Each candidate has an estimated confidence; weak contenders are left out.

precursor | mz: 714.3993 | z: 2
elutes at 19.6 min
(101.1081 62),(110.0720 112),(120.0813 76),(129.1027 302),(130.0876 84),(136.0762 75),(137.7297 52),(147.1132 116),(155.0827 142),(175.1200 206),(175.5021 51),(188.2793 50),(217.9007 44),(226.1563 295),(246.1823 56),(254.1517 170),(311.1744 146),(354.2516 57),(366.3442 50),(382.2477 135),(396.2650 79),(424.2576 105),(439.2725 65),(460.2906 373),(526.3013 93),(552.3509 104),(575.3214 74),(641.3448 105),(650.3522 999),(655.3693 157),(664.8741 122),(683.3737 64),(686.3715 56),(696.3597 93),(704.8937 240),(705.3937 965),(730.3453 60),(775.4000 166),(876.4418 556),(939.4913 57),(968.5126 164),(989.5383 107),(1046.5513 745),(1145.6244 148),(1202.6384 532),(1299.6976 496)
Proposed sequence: KPGVGITAEDVVSR
P(correct): 99%
Runners-up: n/a
PTMs: none
Molecular formula: C61H106N18O21
Calculated monoisotopic mass: 1426.7780 Da
Precursor mass error: +4.2 ppm
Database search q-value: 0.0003
Residues whose order the peaks leave open: A8-E9, V11-S13
Labelled peaks:
101.11: a1
155.08: int PG
175.12: y1
226.16: b2
254.15: int PGV
311.17: int PGVG
354.25: a4
382.25: b4
424.26: int PGVGI
439.27: b5
460.29: y4
552.35: b6
575.32: y5
641.34: y13-H2O++
650.35: y13++
705.39: precursor-H2O++
775.40: y7
876.44: y8
968.51: b10
989.54: y9
1046.55: y10
1145.62: y11
1202.64: y12
1299.70: y13

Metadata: Species: Desulfofundulus sp. TPOSR. Sample conditions: strain: TPOSR (DSM 110707); genome: GCF_011393055.1; material: cells; treatment: lactate (20 mM) as electron donor; time: mid-exponential phase. Protein cleavage by trypsin. Instrument: Orbitrap Exploris 480, HCD.